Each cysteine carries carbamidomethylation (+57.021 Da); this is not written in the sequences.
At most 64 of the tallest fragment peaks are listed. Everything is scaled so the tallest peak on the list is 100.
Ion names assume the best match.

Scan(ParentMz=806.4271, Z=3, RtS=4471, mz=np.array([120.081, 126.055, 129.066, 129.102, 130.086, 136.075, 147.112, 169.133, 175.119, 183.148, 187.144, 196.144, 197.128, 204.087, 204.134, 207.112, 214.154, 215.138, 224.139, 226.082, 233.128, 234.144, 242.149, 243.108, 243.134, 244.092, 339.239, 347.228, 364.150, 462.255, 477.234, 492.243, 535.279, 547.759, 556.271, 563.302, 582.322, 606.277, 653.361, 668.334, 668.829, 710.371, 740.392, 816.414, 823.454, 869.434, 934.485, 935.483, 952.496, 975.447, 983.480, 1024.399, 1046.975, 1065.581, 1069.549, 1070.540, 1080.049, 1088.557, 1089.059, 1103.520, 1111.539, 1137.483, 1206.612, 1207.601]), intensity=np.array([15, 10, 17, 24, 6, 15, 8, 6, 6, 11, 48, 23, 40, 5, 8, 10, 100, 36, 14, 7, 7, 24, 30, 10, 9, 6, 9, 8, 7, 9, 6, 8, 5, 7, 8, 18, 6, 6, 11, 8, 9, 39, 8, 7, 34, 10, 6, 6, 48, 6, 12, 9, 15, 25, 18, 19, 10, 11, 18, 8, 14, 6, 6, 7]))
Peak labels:
  147.11 y1 +K
  234.14 y2 +S
  347.23 y3 +I
  462.26 y4 +D
  563.30 y5 +T
  710.37 y6 +F
  952.50 y8 +EI
  1065.58 y9 +L
  983.48 y17^2+
  1088.56 y19^2+ +PL
  242.15 b2 +QI
  129.10 y1-18
  130.09 y1-17
  934.49 y8-18
  1080.05 y19-17^2+
  224.14 b2-18
  1206.61 b11-18
  1207.60 b11-17
  668.33 b12-17^2+
  214.15 a2
  215.14 int(LE-28)
  226.08 int(NE-18)
  243.11 int(NQ)
  243.13 int(LE)
  244.09 int(NE)
  339.24 int(PLK)
  364.15 int(FTD)
  477.23 int(IFTD)
  582.32 int(PLKNE)
  653.36 int(PLKNEA)
  120.08 imm(F)
  935.48 y8-18 isotope
  1089.06 y19^2+ isotope
Proposed sequence: QIPLKNEASENQLEIFTDISK (prob. 99%)
Calculated mass: 2416.2486 Da | Precursor mass error: +4.5 ppm | Matched intensity: 58% | Bond coverage: 10 of 20 | From protein: Nucleoporin NUP82 (NUP82, P40368) | Residues: 513-533

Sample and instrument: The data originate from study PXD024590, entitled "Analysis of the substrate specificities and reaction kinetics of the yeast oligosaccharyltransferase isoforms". The sample was obtained from Saccharomyces cerevisiae. Conditions of this sample: strain: BY4742 derivative; material: purified oligosaccharyltransferase complex; genotype: OST3 complex only (ost6 deletion, OST3 overexpression, OST4-1D4 tag); extract: tryptic peptides, EndoH deglycosylated. Digestion protease: trypsin. How were the spectra acquired? On Q Exactive, using HCD.